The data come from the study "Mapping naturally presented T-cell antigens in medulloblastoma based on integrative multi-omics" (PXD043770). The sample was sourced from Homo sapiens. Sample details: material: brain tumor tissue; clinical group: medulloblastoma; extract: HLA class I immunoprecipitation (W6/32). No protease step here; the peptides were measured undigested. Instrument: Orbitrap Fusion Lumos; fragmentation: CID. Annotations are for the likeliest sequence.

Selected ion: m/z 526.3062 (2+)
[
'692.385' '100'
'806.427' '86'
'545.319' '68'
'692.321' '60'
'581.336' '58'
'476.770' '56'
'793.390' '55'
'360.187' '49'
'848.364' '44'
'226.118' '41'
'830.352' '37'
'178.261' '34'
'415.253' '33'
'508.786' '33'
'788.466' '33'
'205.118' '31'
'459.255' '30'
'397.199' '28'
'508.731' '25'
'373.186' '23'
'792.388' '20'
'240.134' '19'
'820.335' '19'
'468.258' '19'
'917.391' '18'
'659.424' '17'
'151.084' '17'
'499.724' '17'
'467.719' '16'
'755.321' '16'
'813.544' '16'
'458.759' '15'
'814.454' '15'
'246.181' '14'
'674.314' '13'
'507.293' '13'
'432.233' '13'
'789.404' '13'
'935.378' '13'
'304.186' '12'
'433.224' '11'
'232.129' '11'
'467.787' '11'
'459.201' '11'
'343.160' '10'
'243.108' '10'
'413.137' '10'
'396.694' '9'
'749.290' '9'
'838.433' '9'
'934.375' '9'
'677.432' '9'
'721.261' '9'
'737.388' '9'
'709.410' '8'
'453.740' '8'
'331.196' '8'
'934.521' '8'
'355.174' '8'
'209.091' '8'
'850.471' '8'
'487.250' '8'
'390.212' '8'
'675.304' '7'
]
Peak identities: 246.181 is y2, 507.293 is y4, 432.233 is b4, 545.319 is b5, 692.385 is b6, 806.427 is b7, 934.521 is b8, 789.404 is b7-NH3, 458.759 is b8-H2O++, 459.255 is b8-NH3++, 390.212 is int(FNK)
Shortlist:
- GRAFLFNKV (prob. 99%)
Modifications: none
Theoretical neutral mass: 1050.5974 Da
Error: +0.4 ppm
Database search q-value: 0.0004
Source protein: Protein yippee-like 5 (YPEL5, P62699)
Residues: 40-48
Protein's organism: Homo sapiens
Residues the ladder does not order: G1-F4